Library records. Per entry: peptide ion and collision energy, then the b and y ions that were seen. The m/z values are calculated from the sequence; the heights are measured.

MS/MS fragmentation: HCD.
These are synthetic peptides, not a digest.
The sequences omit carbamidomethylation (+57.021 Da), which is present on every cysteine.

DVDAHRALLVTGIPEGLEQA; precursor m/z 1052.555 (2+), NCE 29
- 218.1135|72 "y2"
- 330.1296|36 "b3"
- 347.1561|40 "y3"
- 460.2402|10 "y4"
- 517.2617|35 "y5"
- 538.2256|23 "b5"
- 545.8038|17 "b10^2+"
- 596.3276|16 "b11^2+"
- 624.8384|144 "b12^2+"
- 646.3043|13 "y6"
- 681.3804|94 "b13^2+"
- 694.3267|37 "b6"
- 729.9068|18 "b14^2+"
- 743.3570|1000 "y7"
- 765.3638|31 "b7"
- 794.4281|23 "b15^2+"
- 822.9388|78 "b16^2+"
- 852.4756|12 "y16^2+"
- 856.4411|21 "y8"
- 878.4479|81 "b8"
- 879.4809|81 "b17^2+"
- 887.9941|32 "y17^2+"
- 913.4625|19 "y9"
- 944.0021|119 "b18^2+"
- 991.5320|120 "b9"
- 995.0418|17 "y19^2+"
- 1008.0314|93 "b19^2+"
- 1014.5102|51 "y10"
- 1090.6003|192 "b10"
- 1191.6481|60 "b11"
- 1226.6627|8 "y12"
- 1248.6696|60 "b12"
- 1361.7535|513 "b13"
- 1587.8489|9 "b15"

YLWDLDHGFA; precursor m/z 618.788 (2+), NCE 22
- 237.1234|47 "y2"
- 277.1547|456 "b2"
- 431.2037|32 "y4"
- 463.2340|51 "b3"
- 480.7141|186 "y8^2+"
- 546.2307|49 "y5"
- 574.2640|64 "b9^2+"
- 578.2609|36 "b4"
- 659.3148|55 "y6"
- 774.3417|208 "y7"
- 960.4210|1000 "y8"
- 1073.5051|89 "y9"

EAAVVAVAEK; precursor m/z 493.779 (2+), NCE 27
- 147.1128|28 "y1"
- 201.0870|111 "b2"
- 272.1241|110 "b3"
- 276.1554|36 "y2"
- 308.6869|22 "y6^2+"
- 347.1925|127 "y3"
- 358.2211|38 "y7^2+"
- 371.1925|61 "b4"
- 393.7396|12 "y8^2+"
- 429.2582|2 "y9^2+"
- 446.2609|114 "y4"
- 470.2609|31 "b5"
- 517.2980|560 "y5"
- 541.2980|11 "b6"
- 616.3665|1000 "y6"
- 640.3665|6 "b7"
- 715.4349|223 "y7"
- 786.4720|264 "y8"
- 857.5091|25 "y9"

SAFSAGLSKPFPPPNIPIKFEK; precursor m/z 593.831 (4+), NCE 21
- 147.1128|9 "y1"
- 159.0764|283 "b2"
- 306.1448|139 "b3"
- 381.2314|38 "y6^2+"
- 393.1768|55 "b4"
- 425.2269|34 "b9^2+"
- 427.2518|37 "y11^3+"
- 464.2140|52 "b5"
- 473.7533|10 "b10^2+"
- 508.6255|71 "y13^3+"
- 521.2354|11 "b6"
- 543.3213|12 "y9^2+"
- 547.2875|14 "b11^2+"
- 551.3188|36 "y4"
- 551.3239|36 "y14^3+"
- 580.3345|65 "y15^3+"
- 591.8477|44 "y10^2+"
- 618.0292|61 "y16^3+"
- 634.3195|18 "b7"
- 637.0364|561 "y17^3+"
- 640.3741|223 "y11^2+"
- 660.7154|366 "y18^3+"
- 689.7261|732 "y19^3+"
- 713.9083|15 "y12^2+"
- 721.3515|14 "b8"
- 738.7489|1000 "y20^3+"
- 749.8881|10 "b15^2+"
- 761.4556|87 "y6"
- 762.4279|185 "y21^3+"
- 762.4347|185 "y13^2+"
- 826.4822|14 "y14^2+"
- 849.4465|19 "b9"
- 869.9982|36 "y15^2+"
- 926.5402|8 "y16^2+"
- 955.0509|16 "y17^2+"
- 990.5695|13 "y18^2+"
- 1085.6354|27 "y9"
- 1093.5676|8 "b11"
- 1182.6881|18 "y10"

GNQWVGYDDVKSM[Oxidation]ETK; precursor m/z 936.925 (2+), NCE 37
- 147.1128|118 "y1"
- 172.0717|537 "b2"
- 248.1605|223 "y2"
- 300.1302|1000 "b3"
- 377.2031|58 "y3"
- 486.2096|392 "b4"
- 524.2385|103 "y4"
- 585.2780|84 "b5"
- 611.2705|362 "y5"
- 644.7899|46 "y11^2+"
- 739.3655|203 "y6"
- 838.4339|83 "y7"
- 953.4608|42 "y8"
- 1068.4878|71 "y9"
- 1231.5511|51 "y10"
- 1288.5725|192 "y11"
- 1387.6410|67 "y12"

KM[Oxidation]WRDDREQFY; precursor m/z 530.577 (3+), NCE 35
- 182.0812|1000 "y1"
- 276.1376|40 "b2"
- 309.6627|27 "b4^2+"
- 329.1496|263 "y2"
- 367.1761|129 "b5^2+"
- 424.6896|26 "b6^2+"
- 457.2082|24 "y3"
- 462.2169|32 "b3"
- 502.7402|38 "b7^2+"
- 564.7571|65 "y8^2+"
- 567.2615|202 "b8^2+"
- 631.2908|352 "b9^2+"
- 657.7968|946 "y9^2+"
- 704.8250|232 "b10^2+"
- 731.3145|923 "y10^2+"
- 733.3450|25 "b5"
- 742.3519|157 "y5"
- 848.3719|17 "b6"
- 857.3788|217 "y6"
- 972.4058|55 "y7"

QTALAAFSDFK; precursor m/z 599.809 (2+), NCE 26
- 147.1128|53 "y1"
- 230.1135|208 "b2"
- 294.1812|293 "y2"
- 301.1506|119 "b3"
- 409.2082|19 "y3"
- 414.2347|30 "b4"
- 449.7371|57 "y8^2+"
- 485.2718|29 "b5"
- 496.2402|170 "y4"
- 643.3086|389 "y5"
- 714.3457|771 "y6"
- 785.3828|1000 "y7"
- 898.4669|286 "y8"
- 905.4363|23 "b9"
- 969.5040|483 "y9"
- 1070.5516|90 "y10"

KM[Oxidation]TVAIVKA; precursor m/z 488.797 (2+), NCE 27
- 218.1499|660 "y2"
- 276.1376|67 "b2"
- 317.2183|149 "y3"
- 330.6911|17 "b6^2+"
- 377.1853|21 "b3"
- 380.2253|15 "b7^2+"
- 424.7491|17 "y8^2+"
- 430.3024|31 "y4"
- 444.2728|30 "b8^2+"
- 476.2537|59 "b4"
- 501.3395|59 "y5"
- 547.2908|121 "b5"
- 600.4079|35 "y6"
- 660.3749|494 "b6"
- 701.4556|176 "y7"
- 759.4433|1000 "b7"
- 848.4910|228 "y8"

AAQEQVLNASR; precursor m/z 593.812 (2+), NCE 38
- 143.0815|320 "b2"
- 175.1190|204 "y1"
- 262.1510|149 "y2"
- 271.1401|233 "b3"
- 280.6612|7 "y5^2+"
- 330.1954|2 "y6^2+"
- 333.1881|211 "y3"
- 400.1827|111 "b4"
- 447.2310|569 "y4"
- 528.2413|34 "b5"
- 560.3151|1000 "y5"
- 627.3097|14 "b6"
- 659.3835|636 "y6"
- 740.3937|3 "b7"
- 787.4421|627 "y7"
- 916.4847|604 "y8"
- 1044.5432|76 "y9"
- 1115.5803|5 "y10"

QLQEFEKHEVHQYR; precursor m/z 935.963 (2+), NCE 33
- 175.1190|209 "y1"
- 242.1499|176 "b2"
- 338.1823|166 "y2"
- 370.2085|105 "b3"
- 466.2408|190 "y3"
- 484.7385|62 "y7^2+"
- 499.2511|75 "b4"
- 548.7859|105 "y8^2+"
- 603.2997|498 "y4"
- 613.3073|56 "y9^2+"
- 646.3195|33 "b5"
- 686.8415|189 "y10^2+"
- 702.3682|377 "y5"
- 751.3628|120 "y11^2+"
- 775.3621|39 "b6"
- 815.3920|221 "y12^2+"
- 831.4108|483 "y6"
- 871.9341|179 "y13^2+"
- 903.4570|27 "b7"
- 968.4697|1000 "y7"
- 1096.5647|485 "y8"
- 1169.5586|63 "b9"
- 1225.6073|294 "y9"
- 1268.6270|43 "b10"
- 1372.6757|271 "y10"
- 1501.7183|196 "y11"
- 1629.7769|120 "y12"

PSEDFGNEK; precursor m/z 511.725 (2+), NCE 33
- 147.1128|189 "y1"
- 185.0921|294 "b2"
- 276.1554|75 "y2"
- 314.1347|57 "b3"
- 355.1612|33 "y6^2+"
- 390.1983|82 "y3"
- 429.1616|159 "b4"
- 447.2198|206 "y4"
- 576.2300|29 "b5"
- 594.2882|344 "y5"
- 633.2515|16 "b6"
- 709.3151|248 "y6"
- 747.2944|32 "b7"
- 838.3577|364 "y7"
- 876.3370|21 "b8"
- 925.3898|1000 "y8"

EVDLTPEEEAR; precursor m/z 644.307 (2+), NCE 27
- 175.1190|59 "y1"
- 229.1183|114 "b2"
- 344.1452|130 "b3"
- 365.6719|72 "y6^2+"
- 416.1958|25 "y7^2+"
- 457.2293|29 "b4"
- 558.2770|90 "b5"
- 730.3366|1000 "y6"
- 831.3843|375 "y7"
- 944.4683|74 "y8"
- 1059.4952|225 "y9"

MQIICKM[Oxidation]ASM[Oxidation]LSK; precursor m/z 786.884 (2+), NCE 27
- 147.1128|277 "y1"
- 234.1448|344 "y2"
- 260.1064|1000 "b2"
- 373.1904|780 "b3"
- 400.1880|195 "y7^2+"
- 657.3349|417 "y11^2+"
- 1087.4945|480 "y9"
- 1200.5785|310 "y10"

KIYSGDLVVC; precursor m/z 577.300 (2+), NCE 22
- 179.0485|892 "y1"
- 278.1169|789 "y2"
- 377.1853|43 "y3"
- 405.2496|24 "b3"
- 438.7449|76 "b8^2+"
- 488.2791|48 "b9^2+"
- 664.3301|24 "b6"
- 777.4141|108 "b7"
- 876.4825|1000 "b8"
- 912.4131|29 "y8"
- 975.5510|890 "b9"